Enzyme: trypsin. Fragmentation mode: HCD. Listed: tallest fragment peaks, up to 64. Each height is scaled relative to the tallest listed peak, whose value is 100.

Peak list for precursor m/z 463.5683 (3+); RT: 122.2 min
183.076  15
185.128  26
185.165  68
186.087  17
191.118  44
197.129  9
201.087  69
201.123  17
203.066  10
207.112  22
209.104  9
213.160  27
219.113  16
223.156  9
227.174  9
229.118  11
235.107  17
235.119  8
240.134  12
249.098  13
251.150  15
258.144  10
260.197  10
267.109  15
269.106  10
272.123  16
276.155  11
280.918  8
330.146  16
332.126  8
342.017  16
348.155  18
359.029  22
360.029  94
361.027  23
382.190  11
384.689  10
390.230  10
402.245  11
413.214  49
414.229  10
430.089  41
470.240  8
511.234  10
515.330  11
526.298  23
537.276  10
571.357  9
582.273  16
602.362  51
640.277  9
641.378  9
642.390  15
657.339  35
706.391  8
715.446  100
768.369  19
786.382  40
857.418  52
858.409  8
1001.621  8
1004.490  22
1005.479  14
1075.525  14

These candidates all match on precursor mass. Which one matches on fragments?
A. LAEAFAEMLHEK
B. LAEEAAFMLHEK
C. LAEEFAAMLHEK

Best fit: A
Matched b and y ions stand at 10 for A, 7 for B and 7 for C.

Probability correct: 0.99
Labelled peaks: {"857.418": "y7", "413.214": "y3", "786.382": "y6", "657.339": "y5", "185.128": "b2", "526.298": "y4", "207.112": "y3^2", "1004.490": "y8", "768.369": "y6-18", "348.155": "internal EAF", "330.146": "internal EAF-18", "272.123": "internal AEA", "1075.525": "y9", "276.155": "y2", "382.190": "internal MLH", "511.234": "internal EMLH", "258.144": "y2-18", "384.689": "y6-18^2", "332.126": "internal AEM"}